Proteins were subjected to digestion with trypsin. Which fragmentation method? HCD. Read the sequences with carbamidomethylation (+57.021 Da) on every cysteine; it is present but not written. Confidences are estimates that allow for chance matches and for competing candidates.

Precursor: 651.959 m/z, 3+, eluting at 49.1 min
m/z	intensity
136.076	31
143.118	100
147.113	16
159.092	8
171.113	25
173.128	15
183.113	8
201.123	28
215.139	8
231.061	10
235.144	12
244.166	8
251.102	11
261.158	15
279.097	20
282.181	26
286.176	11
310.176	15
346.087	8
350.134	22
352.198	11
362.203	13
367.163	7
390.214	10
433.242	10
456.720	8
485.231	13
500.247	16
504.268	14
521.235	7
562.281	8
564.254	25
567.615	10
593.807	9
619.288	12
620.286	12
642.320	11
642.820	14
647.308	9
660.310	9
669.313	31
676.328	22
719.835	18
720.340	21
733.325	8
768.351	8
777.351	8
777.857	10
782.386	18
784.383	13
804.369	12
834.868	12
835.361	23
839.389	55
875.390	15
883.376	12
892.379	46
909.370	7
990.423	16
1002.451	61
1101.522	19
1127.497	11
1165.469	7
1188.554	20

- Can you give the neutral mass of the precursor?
  Using (m/z − 1.00728) × 3, the mass is 1952.855 Da.

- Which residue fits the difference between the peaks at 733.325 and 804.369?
  Difference 71.044, in line with alanine (A) (residue mass 71.037).

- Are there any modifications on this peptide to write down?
  Yes. Mods: deamidation on N14.

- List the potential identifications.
  GLDDDTPLHDAANN[Deamidated]GHYK
How sure: 0.98

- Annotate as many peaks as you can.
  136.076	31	imm(Y)
143.118	100	a(2)
147.113	16	y(1)
159.092	8	?
171.113	25	b(2)
173.128	15	?
183.113	8	?
201.123	28	?
215.139	8	?
231.061	10	?
235.144	12	?
244.166	8	?
251.102	11	?
261.158	15	?
279.097	20	?
282.181	26	?
286.176	11	?
310.176	15	y(2)
346.087	8	internal DDD
350.134	22	?
352.198	11	?
362.203	13	?
367.163	7	y(6)++
390.214	10	?
433.242	10	?
456.720	8	?
485.231	13	?
500.247	16	?
504.268	14	?
521.235	7	?
562.281	8	?
564.254	25	y(10)++
567.615	10	?
593.807	9	?
619.288	12	y(5)
620.286	12	?
642.320	11	?
642.820	14	?
647.308	9	?
660.310	9	y(12)-H2O++
669.313	31	y(12)++
676.328	22	?
719.835	18	y(13)++
720.340	21	y(13)++ 13C
733.325	8	y(6)
768.351	8	y(14)-H2O++
777.351	8	y(14)++
777.857	10	y(14)++ 13C
782.386	18	?
784.383	13	?
804.369	12	y(7)
834.868	12	y(15)++
835.361	23	?
839.389	55	?
875.390	15	y(8)
883.376	12	y(16)-H2O++
892.379	46	y(16)++
909.370	7	?
990.423	16	y(9)
1002.451	61	?
1101.522	19	?
1127.497	11	y(10)
1165.469	7	?
1188.554	20	?

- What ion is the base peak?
  The peak at m/z 143.118 is a(2): the first 2 residues (GL), charge 1+, minus CO.